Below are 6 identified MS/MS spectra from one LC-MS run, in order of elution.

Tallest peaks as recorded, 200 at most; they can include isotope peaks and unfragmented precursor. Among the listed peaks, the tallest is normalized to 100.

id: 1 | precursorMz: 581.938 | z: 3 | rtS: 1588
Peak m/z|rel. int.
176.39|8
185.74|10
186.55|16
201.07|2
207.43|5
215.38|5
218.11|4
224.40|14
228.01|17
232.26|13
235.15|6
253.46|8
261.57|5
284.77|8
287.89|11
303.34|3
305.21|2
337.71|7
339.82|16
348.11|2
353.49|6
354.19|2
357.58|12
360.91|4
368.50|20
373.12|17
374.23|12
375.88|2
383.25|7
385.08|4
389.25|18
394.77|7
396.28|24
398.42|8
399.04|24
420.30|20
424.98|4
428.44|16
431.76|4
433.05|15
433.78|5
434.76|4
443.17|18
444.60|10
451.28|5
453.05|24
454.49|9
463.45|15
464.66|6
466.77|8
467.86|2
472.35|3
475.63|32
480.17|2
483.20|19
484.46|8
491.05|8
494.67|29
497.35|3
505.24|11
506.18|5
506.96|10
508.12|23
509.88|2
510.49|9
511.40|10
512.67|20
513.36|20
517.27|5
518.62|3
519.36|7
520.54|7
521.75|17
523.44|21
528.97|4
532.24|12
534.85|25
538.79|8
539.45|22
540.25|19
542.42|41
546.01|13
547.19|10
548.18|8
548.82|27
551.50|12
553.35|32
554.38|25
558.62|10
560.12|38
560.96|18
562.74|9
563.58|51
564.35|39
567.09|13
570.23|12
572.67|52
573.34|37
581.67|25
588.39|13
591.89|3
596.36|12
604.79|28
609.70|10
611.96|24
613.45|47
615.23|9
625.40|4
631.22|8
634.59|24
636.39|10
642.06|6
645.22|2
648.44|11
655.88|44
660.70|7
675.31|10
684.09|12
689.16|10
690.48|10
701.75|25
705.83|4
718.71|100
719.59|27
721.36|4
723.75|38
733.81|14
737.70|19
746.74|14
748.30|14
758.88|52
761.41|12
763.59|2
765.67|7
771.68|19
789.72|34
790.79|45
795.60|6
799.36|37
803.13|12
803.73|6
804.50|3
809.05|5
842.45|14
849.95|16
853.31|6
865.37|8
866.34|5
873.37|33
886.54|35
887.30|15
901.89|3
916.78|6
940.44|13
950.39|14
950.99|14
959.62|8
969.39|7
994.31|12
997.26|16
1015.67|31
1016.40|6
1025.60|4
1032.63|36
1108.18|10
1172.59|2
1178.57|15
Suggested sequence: YANAVEAC[Carbamidomethyl]DNIQTFK
Match confidence: 90%
Monoisotopic mass: 1742.7934 Da; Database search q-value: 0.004
What each peak is: 523.44 [y4]; 636.39 [y5 +I]; 865.37 [y7 +DN]; 1025.60 [y8 +C[Carbamidomethyl]]; 513.36 [y8²⁺]; 548.82 [y9²⁺ +A]; 613.45 [y10²⁺ +E]; 790.79 [y14²⁺]; 235.15 [b2 +YA]; 420.30 [b4 +NA]; 519.36 [b5 +V]; 648.44 [b6 +E]; 994.31 [b9 +AC[Carbamidomethyl]D]; 675.31 [b12²⁺ +NIQ]; 799.36 [b14²⁺ +TF]; 866.34 [y7 13C]

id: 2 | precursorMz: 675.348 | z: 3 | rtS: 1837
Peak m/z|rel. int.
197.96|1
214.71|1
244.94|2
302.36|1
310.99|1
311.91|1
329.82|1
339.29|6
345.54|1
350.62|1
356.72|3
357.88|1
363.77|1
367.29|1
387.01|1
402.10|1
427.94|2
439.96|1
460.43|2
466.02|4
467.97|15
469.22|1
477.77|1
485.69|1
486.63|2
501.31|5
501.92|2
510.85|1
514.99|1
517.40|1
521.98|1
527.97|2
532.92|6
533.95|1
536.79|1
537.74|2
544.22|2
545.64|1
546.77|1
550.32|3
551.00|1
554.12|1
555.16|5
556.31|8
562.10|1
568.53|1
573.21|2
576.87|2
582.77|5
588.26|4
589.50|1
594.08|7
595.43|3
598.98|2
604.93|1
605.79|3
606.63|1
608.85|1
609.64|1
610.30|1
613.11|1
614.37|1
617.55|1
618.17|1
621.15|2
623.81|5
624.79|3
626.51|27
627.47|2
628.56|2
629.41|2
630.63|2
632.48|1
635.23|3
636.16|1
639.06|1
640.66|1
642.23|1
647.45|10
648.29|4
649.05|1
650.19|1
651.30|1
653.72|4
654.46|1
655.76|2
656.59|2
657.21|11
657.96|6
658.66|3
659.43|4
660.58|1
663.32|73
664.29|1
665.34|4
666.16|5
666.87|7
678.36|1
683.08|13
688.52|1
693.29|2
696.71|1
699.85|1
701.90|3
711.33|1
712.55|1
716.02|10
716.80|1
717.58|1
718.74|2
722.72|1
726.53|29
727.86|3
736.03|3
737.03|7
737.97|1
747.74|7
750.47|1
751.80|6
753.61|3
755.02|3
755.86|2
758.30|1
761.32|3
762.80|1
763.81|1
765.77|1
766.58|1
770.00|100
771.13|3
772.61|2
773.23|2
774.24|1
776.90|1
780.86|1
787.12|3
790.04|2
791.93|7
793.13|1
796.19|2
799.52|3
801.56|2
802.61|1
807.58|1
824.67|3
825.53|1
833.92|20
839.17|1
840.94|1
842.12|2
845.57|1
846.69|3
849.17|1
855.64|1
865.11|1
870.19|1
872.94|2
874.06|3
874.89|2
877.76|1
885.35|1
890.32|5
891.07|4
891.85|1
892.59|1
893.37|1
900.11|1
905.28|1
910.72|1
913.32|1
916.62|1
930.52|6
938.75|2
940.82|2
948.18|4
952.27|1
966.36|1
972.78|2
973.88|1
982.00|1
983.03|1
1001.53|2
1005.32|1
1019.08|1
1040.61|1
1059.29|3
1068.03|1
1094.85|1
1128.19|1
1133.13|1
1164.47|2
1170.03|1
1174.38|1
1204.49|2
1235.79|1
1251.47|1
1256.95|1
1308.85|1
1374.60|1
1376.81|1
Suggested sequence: EDLQSSISYAGGKDITAIR
Match confidence: 99%
Monoisotopic mass: 2023.0222 Da; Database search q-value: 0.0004
What each peak is: 930.52 [y9]; 466.02 [y9²⁺]; 501.31 [y10²⁺ +A]; 582.77 [y11²⁺ +Y]; 626.51 [y12²⁺ +S]; 683.08 [y13²⁺ +I]; 770.00 [y15²⁺ +SS]; 948.18 [y18²⁺ +DLQ]; 799.52 [y7-NH3]; 726.53 [b14²⁺ or y14²⁺]

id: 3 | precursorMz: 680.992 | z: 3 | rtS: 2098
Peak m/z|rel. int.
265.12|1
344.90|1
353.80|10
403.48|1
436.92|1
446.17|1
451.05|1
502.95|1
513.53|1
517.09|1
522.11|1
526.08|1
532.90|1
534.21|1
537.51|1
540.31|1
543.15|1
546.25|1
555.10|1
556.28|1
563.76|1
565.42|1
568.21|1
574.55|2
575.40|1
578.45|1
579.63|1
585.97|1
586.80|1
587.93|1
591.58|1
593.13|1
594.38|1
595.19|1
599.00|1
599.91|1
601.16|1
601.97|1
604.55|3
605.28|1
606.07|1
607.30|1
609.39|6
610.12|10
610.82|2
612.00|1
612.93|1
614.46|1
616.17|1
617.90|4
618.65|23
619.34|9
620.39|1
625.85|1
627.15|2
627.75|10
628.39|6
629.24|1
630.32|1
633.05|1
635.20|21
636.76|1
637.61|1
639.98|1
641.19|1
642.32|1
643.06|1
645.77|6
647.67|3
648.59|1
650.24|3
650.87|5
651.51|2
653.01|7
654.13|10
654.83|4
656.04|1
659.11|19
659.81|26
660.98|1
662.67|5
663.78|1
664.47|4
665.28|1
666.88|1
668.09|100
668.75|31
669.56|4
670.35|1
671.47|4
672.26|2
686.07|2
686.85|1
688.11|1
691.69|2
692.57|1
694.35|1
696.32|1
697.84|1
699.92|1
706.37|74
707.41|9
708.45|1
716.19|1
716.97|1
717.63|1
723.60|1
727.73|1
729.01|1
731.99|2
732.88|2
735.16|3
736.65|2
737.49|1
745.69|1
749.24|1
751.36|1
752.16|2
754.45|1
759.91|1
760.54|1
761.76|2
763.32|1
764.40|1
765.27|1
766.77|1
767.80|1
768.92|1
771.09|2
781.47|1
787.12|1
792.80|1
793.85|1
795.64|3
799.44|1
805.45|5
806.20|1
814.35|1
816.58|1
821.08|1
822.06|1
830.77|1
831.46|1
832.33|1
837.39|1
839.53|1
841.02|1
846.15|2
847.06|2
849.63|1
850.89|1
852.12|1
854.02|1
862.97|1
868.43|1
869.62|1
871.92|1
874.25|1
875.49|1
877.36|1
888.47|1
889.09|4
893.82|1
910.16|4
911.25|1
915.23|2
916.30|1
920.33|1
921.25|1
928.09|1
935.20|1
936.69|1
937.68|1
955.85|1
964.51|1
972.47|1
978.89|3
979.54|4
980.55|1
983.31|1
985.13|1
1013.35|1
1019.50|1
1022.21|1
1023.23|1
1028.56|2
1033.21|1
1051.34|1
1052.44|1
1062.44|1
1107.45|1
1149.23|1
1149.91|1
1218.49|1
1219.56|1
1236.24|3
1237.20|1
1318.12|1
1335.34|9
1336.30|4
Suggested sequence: TYSYHVWNNAVPSAFER
Match confidence: 90%
Monoisotopic mass: 2039.9490 Da; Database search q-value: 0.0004
What each peak is: 609.39 [y5]; 706.37 [y6 +P]; 353.80 [y6²⁺]; 805.45 [y7 +V]; 645.77 [y11²⁺]; 889.09 [y15²⁺]; 618.65 [b10²⁺]; 1335.34 [b11 +V]; 668.09 [b11²⁺]; 635.20 [b5-NH3]; 610.12 [b10-H2O²⁺]; 707.41 [y6 13C]; 1336.30 [b11 13C]

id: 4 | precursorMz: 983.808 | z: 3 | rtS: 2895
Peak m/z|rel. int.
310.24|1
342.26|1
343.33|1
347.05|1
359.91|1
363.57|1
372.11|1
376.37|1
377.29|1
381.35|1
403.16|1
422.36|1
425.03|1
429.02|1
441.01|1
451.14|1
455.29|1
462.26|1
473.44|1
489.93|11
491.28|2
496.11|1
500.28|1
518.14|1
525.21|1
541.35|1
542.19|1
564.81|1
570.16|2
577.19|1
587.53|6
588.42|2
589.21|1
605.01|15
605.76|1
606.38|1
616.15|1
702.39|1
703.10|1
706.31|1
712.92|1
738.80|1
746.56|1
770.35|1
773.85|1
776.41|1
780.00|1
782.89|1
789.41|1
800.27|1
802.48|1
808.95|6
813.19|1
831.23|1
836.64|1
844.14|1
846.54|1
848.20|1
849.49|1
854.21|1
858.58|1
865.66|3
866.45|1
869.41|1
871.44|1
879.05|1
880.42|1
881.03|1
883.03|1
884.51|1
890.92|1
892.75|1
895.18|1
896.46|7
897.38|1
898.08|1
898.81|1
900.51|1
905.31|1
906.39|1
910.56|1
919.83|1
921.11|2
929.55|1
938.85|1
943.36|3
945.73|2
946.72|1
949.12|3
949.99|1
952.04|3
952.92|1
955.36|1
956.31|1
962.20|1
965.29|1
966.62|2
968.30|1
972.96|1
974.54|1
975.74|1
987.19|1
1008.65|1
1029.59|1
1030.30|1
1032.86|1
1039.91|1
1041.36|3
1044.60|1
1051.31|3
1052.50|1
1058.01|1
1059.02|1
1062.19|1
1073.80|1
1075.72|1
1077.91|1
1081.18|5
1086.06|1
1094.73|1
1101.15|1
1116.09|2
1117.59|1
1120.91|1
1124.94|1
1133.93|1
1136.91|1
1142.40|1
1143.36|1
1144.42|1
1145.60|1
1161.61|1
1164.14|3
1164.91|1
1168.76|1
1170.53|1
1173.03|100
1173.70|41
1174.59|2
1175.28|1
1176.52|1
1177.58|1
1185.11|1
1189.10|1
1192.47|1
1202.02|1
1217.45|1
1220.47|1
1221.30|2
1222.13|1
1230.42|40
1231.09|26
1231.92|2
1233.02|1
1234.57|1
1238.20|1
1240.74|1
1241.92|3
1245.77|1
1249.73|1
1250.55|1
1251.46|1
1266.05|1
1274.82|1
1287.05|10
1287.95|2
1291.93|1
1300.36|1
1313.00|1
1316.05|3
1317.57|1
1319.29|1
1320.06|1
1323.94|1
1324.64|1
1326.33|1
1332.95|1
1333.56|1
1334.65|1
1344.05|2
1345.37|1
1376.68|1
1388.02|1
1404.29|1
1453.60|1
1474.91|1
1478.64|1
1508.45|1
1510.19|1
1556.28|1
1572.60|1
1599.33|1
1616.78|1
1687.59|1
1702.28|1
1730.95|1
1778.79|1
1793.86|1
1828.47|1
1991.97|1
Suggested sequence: DFNLDPSGQFVIAAHQDSDNLTLFER
Match confidence: 90%
Monoisotopic mass: 2948.3941 Da; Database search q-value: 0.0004
What each peak is: 808.95 [y14²⁺]; 865.66 [y15²⁺ +I]; 1081.18 [y19²⁺]; 1173.03 [y21²⁺ +PS]; 1230.42 [y22²⁺ +D]; 1287.05 [y23²⁺ +L]; 896.46 [y24³⁺ +N]; 489.93 [b4]; 1164.14 [y21-H2O²⁺]

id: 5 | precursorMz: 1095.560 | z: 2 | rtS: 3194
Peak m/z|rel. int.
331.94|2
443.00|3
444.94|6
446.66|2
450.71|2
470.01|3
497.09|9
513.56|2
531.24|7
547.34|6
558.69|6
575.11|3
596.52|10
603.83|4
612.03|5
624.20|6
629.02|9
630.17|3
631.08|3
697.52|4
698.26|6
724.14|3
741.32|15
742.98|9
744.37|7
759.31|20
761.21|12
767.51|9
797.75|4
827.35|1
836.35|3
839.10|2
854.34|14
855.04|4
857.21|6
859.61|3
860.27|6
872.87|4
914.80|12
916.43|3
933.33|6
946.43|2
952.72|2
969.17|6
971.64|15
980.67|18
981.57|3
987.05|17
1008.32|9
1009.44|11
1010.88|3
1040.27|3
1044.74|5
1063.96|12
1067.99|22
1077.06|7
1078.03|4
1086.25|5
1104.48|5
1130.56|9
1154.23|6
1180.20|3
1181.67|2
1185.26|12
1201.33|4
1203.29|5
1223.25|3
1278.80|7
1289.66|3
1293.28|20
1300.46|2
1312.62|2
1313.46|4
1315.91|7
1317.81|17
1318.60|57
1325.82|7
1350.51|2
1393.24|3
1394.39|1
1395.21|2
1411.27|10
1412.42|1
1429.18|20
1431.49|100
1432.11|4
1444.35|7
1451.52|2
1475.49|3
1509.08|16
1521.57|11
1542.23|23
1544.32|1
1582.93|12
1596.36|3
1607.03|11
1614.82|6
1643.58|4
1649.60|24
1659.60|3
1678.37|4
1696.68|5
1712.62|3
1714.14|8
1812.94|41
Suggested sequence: TETAQDIIDVDEVITAVETK
Match confidence: 99%
Monoisotopic mass: 2189.0951 Da; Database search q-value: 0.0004
What each peak is: 761.21 [y7]; 860.27 [y8 +V]; 1104.48 [y10 +DE]; 1203.29 [y11 +V]; 1318.60 [y12 +D]; 1431.49 [y13 +I]; 1659.60 [y15 +DI]; 980.67 [y18²⁺ +TAQ]; 331.94 [b3 +TET]; 759.31 [b7]; 987.05 [b9 +ID]; 1201.33 [b11 +VD]; 1643.58 [b15]; 1300.46 [y12-H2O]; 629.02 [b6-NH3]; 741.32 [b7-H2O]; 854.34 [b8-H2O]; 969.17 [b9-H2O]; 1313.46 [b12-NH3]; 1411.27 [b13-H2O]; 1696.68 [b16-H2O]

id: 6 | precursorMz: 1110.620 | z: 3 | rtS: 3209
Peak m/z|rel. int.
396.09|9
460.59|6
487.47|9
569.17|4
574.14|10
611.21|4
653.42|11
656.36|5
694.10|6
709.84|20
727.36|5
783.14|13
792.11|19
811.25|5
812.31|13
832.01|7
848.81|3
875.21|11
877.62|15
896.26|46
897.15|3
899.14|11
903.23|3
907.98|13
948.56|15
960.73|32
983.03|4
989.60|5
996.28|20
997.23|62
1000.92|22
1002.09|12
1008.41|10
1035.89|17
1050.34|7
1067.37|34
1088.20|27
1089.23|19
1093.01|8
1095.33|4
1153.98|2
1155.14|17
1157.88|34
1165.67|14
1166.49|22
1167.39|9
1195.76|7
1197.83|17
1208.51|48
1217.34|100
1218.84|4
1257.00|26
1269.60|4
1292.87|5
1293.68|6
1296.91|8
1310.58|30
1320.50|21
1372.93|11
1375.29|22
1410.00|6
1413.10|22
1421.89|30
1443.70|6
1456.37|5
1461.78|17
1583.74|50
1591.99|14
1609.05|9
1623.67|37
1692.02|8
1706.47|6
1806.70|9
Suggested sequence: KVGMTQFFTANGELVPVTVIEATPNVVLQVK
Match confidence: 90%
Monoisotopic mass: 3328.8105 Da; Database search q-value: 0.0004
What each peak is: 896.26 [y8]; 997.23 [y9 +T]; 1310.58 [y12 +IEA]; 903.23 [y17²⁺]; 1269.60 [y24²⁺]; 792.11 [b7]; 1623.67 [b15]; 812.31 [b15²⁺]; 960.73 [b18²⁺ +PVT]; 1067.37 [b20²⁺ +VI]; 1217.34 [b23²⁺ +EAT]; 1372.93 [b26²⁺ +PNV]; 1421.89 [b27²⁺ +V]; 569.17 [y5-NH3]; 1050.34 [y10-H2O]; 1293.68 [y12-NH3]; 1157.88 [b22-H2O²⁺]; 1257.00 [b24-H2O²⁺]; 1413.10 [b27-H2O²⁺]; 1208.51 [b23-H2O²⁺ or b11-NH3]; 1583.74 [b30-NH3²⁺ or b30-H2O²⁺]; 1591.99 [b30²⁺ or y30-H2O²⁺]; 897.15 [y8 13C]

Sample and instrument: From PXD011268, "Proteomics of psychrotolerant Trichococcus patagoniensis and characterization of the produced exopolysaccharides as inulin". Species: Trichococcus patagoniensis. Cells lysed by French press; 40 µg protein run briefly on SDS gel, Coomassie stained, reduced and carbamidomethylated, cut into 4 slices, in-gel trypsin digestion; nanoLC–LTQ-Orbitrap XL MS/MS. Experimental condition: strain: DSM 18806T; material: cells; treatment: growth at 30 °C; extract: French press lysate, in-gel tryptic digest; fraction: gel slice c. The enzyme used for digestion was trypsin. How were the ions fragmented? By CID. The fragment scans are low resolution (about ±0.5 m/z).